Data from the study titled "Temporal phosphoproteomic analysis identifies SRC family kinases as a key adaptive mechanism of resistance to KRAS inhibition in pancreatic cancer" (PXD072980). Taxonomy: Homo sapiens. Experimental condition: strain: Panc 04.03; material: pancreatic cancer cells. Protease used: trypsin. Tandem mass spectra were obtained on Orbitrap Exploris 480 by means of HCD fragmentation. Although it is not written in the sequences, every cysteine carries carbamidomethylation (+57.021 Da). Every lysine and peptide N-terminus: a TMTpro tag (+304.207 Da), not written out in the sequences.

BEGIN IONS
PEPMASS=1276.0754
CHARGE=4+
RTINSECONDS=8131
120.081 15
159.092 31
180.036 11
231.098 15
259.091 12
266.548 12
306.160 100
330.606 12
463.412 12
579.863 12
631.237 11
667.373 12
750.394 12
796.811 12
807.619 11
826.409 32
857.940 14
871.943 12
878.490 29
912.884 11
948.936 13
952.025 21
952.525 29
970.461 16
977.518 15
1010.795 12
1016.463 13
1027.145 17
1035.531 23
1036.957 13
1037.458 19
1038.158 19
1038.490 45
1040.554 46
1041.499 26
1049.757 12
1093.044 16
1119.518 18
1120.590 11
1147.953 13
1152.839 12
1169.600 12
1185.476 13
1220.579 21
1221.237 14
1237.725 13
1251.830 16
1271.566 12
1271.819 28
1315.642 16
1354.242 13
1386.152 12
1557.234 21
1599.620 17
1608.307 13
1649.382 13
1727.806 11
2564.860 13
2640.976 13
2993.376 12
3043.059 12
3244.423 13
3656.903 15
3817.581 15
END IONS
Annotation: 306.16 y2+ +MR; 1040.55 y10+; 1169.60 y11+ +E; 878.49 y14++ +PGK; 952.03 y15++ +F; 1038.16 y24+++; 826.41 b5+; 970.46 b7+ +GS; 1041.50 b8+ +A; 120.08 immonium F; 159.09 immonium W; 952.53 y15++ isotope; 1038.49 y24+++ isotope
Peptide call: MAGFDGSAWDEEEEEPPDHQY(+79.97)YNDFPGKEPPLGGVVDMR with an M+2 precursor [25%] or MAGFDGSAWDEEEEEPPDHQYY(+79.97)NDFPGKEPPLGGVVDMR with an M+2 precursor [25%] or MAGFDGSAWDEEEEEPPDHQY(+79.97)YN(+0.98)DFPGKEPPLGGVVDMR with an M+1 precursor [5%] or anything else [45%]